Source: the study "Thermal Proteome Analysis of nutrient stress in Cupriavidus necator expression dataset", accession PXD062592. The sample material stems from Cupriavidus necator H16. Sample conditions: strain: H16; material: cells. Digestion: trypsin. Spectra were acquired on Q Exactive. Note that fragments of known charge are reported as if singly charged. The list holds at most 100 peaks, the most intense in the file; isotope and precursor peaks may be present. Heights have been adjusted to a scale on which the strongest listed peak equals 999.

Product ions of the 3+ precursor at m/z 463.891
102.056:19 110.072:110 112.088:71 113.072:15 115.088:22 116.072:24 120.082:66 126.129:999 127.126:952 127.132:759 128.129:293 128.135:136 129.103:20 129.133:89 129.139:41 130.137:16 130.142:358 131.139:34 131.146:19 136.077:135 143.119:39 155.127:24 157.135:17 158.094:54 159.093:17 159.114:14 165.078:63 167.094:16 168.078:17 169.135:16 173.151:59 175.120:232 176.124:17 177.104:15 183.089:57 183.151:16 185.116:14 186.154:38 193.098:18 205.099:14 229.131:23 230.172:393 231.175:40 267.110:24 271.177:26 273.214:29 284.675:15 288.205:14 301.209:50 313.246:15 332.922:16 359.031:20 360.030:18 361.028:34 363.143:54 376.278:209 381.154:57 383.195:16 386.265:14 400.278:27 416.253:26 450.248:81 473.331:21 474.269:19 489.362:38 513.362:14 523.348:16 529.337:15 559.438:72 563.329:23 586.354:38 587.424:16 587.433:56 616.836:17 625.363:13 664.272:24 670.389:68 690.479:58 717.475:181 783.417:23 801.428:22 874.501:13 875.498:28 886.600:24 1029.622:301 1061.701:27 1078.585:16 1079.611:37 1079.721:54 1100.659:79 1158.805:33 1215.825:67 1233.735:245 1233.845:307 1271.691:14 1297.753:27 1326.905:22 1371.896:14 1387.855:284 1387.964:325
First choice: HENPEGYLGFAR (99%)
Modifications: none; Calculated monoisotopic mass: 1388.6473 Da; Bond coverage: 7 of 11; Protein: 3-hydroxyacyl-CoA dehydrogenase (H16_A1526, Q0KBG3); Position in protein: 206-217; Taxon: Cupriavidus necator; Order not shown by the fragments: H1-E2, P4-E5, G9-A11
Matched peaks: immonium E (102.06) | immonium H (110.07) | immonium R-NH3 (112.09) | immonium F (120.08) | reporter (126.13) | reporter (127.13) | reporter (127.13) | reporter (128.13) | reporter (128.14) | reporter (129.13) | reporter (129.14) | reporter (130.14) | reporter (130.14) | reporter (131.14) | reporter (131.15) | immonium Y (136.08) | y1-NH3 (158.09) | y1 (175.12) | y1 13C (176.12) | y2-NH3 (229.13) | b2 (267.11) | b3-H2O (363.14) | b3 (381.15) | y4 (450.25) | y5 (563.33) | b6 (664.27) | y7 (783.42)